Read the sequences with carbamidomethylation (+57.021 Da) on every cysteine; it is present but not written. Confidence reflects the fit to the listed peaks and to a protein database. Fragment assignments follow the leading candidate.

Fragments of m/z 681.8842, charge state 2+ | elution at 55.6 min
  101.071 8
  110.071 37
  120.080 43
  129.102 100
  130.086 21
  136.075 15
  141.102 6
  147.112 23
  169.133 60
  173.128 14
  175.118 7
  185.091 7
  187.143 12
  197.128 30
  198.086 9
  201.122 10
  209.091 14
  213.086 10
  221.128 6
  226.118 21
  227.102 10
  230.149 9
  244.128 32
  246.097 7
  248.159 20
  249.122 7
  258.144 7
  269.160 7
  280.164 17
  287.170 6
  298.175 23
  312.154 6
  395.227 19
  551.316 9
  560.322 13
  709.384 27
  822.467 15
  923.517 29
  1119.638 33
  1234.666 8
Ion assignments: 147.112 = y1 +K; 248.159 = y2 +T; 395.227 = y3 +F; 551.316 = y5 +GV; 709.384 = y7 +GT; 822.467 = y8 +I; 923.517 = y9 +T; 1119.638 = y11 +PV; 560.322 = y11++; 1234.666 = y12 +D; 244.128 = b2 +KD; 129.102 = y1-H2O; 130.086 = y1-NH3; 230.149 = y2-H2O; 226.118 = b2-H2O; 227.102 = b2-NH3; 169.133 = internal PV-CO; 173.128 = internal VT-CO; 185.091 = internal DP-CO; 197.128 = internal PV; 201.122 = internal VT; 213.086 = internal DP; 221.128 = internal FT-CO; 249.122 = internal FT; 258.144 = internal TGV; 280.164 = internal PVT-H2O; 298.175 = internal PVT; 312.154 = internal DPV; 120.080 = immonium F
Sequences that fit: {"KDPVTIGTGVFTK": "99%"}
Molecular formula: C62H103N15O19; Theoretical neutral mass: 1361.7555 Da; Mass error: -1.2 ppm; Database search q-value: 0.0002; Organism: Brugia malayi; Precursor neutral mass: 1361.754 Da; Order taken from the database: P3-V4, G7-T8, G9-V10

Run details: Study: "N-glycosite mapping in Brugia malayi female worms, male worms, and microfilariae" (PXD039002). The analysed material came from Brugia malayi. Conditions of this sample: material: microfilariae; time: microfilariae; treatment: PNGase F deglycosylation in 18O water; extract: total tryptic peptides (no enrichment). Digestion enzyme: trypsin. MS/MS on Q Exactive, fragmentation by HCD.